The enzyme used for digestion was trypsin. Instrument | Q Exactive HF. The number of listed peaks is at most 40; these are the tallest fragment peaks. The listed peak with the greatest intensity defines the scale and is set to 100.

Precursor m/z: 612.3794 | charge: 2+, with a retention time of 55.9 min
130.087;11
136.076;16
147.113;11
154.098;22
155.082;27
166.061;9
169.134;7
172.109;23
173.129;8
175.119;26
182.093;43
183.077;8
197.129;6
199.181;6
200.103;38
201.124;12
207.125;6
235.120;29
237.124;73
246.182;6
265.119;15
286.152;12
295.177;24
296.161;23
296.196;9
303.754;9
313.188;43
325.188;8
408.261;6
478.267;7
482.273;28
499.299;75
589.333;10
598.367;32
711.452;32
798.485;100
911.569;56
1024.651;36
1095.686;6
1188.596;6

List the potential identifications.
QALLSLVPVQR
Match confidence: 0.99
Alternatives: nothing close

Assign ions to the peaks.
175.12 y1, 499.30 y4, 598.37 y5, 711.45 y6, 798.49 y7, 911.57 y8, 1024.65 y9, 1095.69 y10, 200.10 b2, 313.19 b3, 286.15 y2-NH3, 482.27 y4-NH3, 182.09 b2-H2O, 183.08 b2-NH3, 295.18 b3-H2O, 296.16 b3-NH3, 408.26 b4-H2O, 172.11 a2, 169.13 int VP-CO, 173.13 int LS-CO, 197.13 int VP, 201.12 int LS, 296.20 int VPV, 325.19 int PVQ

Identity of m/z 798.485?
Ion y7 is the peak at m/z 798.485: the last 7 residues (SLVPVQR), charge 1+.

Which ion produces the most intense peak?
Peak at m/z 798.485, assigned y7: the last 7 residues (SLVPVQR), charge 1+.

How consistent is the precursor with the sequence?
Theory gives m/z 612.3772; the error is then +3.7 ppm.